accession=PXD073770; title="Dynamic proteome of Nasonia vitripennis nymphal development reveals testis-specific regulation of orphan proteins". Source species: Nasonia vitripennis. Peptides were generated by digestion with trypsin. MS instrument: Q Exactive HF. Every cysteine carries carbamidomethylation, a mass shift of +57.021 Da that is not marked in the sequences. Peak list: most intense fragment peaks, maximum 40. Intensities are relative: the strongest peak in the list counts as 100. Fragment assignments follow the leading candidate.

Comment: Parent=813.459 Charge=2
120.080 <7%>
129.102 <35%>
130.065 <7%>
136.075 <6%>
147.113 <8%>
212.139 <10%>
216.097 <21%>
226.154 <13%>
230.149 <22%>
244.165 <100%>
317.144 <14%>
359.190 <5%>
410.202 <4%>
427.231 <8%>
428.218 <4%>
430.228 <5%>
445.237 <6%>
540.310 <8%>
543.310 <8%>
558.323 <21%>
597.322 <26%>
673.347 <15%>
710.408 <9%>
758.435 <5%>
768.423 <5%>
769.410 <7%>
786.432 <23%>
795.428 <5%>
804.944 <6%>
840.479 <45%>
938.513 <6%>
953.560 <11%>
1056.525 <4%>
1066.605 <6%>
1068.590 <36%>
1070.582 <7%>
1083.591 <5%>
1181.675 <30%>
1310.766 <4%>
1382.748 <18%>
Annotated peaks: 244.17 = y2, 840.48 = y8, 1068.59 = y10, 129.10 = y1-H2O, 1181.68 = y11, 597.32 = internal PSILAD, 786.43 = b7, 230.15 = internal TK, 216.10 = b2, 558.32 = b5, 1382.75 = b13, 673.35 = b6, 317.14 = b3, 226.15 = y2-H2O, 953.56 = y9, 212.14 = internal TK-H2O, 543.31 = y5, 427.23 = b4-H2O, 540.31 = b5-H2O, 147.11 = y1, 769.41 = b7-NH3, 804.94 = precursor-NH3++, 445.24 = b4, 430.23 = y4, 1083.59 = b10, 768.42 = b7-H2O, 359.19 = y3, 758.44 = a7
Candidate peptides:
1. TNTKIDIPSILADPK - near certain, 99%
PTMs: none
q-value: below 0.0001
Protein match: Apolipophorins (100120378, A0A7M7G5E8)
Position in protein: 830-844
Taxon: Nasonia vitripennis
Precursor neutral mass: 1624.903 Da